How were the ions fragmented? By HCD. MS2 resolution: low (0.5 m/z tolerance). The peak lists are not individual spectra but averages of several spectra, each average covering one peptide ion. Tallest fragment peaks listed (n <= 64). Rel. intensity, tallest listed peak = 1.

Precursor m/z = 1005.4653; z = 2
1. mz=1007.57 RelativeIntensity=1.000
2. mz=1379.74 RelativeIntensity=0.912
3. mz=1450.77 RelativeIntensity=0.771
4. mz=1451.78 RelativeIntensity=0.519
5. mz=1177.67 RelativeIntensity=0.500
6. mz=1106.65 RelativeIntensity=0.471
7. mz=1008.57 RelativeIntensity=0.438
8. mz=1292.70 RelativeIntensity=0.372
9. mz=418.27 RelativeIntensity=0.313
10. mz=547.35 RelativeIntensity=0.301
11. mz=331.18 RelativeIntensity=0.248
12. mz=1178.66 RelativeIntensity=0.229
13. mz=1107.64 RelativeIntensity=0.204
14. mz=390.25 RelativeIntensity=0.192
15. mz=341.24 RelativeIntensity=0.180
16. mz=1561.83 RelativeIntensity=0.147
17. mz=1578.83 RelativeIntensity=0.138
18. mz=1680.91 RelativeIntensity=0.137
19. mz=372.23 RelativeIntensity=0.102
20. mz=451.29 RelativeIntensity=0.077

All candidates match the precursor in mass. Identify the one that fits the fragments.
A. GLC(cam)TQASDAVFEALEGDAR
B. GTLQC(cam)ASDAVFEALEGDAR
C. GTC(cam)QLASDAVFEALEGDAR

Answer: A
The b and y ion matches total 10 for A, 8 for B and 8 for C.

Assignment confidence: 99%
Assigned peaks:
b_3	331.18
y_4	418.27
y_5	547.35
y_9	1007.57
y_9+i	1008.57
y_10	1106.65
y_10+i	1107.64
y_11	1177.67
y_11+i	1178.66
y_12	1292.70
y_13	1379.74
y_14	1450.77
y_14+i	1451.78
y_15-NH3	1561.83
y_15	1578.83